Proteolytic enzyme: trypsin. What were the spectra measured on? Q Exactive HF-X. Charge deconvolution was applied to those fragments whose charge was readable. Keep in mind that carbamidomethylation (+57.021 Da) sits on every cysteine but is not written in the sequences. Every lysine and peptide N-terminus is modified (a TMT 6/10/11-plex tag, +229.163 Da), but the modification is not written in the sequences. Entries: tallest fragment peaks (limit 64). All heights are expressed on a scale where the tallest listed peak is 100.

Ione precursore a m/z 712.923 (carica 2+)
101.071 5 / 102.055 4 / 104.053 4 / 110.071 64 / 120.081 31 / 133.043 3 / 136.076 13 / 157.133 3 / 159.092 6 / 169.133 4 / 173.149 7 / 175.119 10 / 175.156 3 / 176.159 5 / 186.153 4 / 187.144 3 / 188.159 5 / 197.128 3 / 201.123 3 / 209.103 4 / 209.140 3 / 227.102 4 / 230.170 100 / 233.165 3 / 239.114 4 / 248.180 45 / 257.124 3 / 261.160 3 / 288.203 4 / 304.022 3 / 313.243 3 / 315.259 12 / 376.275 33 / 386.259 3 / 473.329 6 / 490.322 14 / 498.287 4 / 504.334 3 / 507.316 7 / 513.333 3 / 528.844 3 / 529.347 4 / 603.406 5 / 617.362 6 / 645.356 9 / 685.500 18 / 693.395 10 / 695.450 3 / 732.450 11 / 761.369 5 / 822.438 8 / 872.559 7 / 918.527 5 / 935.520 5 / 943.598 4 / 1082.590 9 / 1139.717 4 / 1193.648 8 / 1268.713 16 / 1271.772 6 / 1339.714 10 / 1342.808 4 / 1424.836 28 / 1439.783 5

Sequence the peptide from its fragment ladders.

The precursor m/z of 712.923 at charge 2+ translates to a neutral mass of 1423.831 Da.

In the y series, reading runs from the C-terminus and begins at water plus a proton (19.018):
y1 376.275: +357.257 = K(+229.16)
y2 507.316: +131.041 = M
y3 693.395: +186.079 = W
y4 822.438: +129.043 = E
y5 935.520: +113.082 = L/I
y6 1082.590: +147.070 = F
Going from the last y ion to the whole peptide (MH+): 342.25 = L/I with the terminal +229.16

Reading from the N-terminal end, the b series starts at a proton (1.007):
b2 490.322: +489.315 = a gap that fits F + L/I, after taking off the terminal +229.16 (order open)
b3 603.406: +113.084 = L/I
b4 732.450: +129.044 = E
b5 918.527: +186.077 = W
Remaining mass between the last b ion and MH+ - H2O: 488.30 = a gap that fits K(+229.16) + M (order open)

Spectrum assigned to IFIEWMK (calc. 1423.830 Da). The steps do not tell L from I, so the letters chosen there are not shown by the ladders.

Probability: 99%
Fragment assignments: 102.055 (immonium E), 104.053 (immonium M), 120.081 (immonium F), 159.092 (immonium W), 230.170 (intact tag), 315.259 (a1), 376.275 (y1), 490.322 (b2), 507.316 (y2), 603.406 (b3), 693.395 (y3), 732.450 (b4), 822.438 (y4), 918.527 (b5), 935.520 (y5), 1082.590 (y6), 1424.836 (p)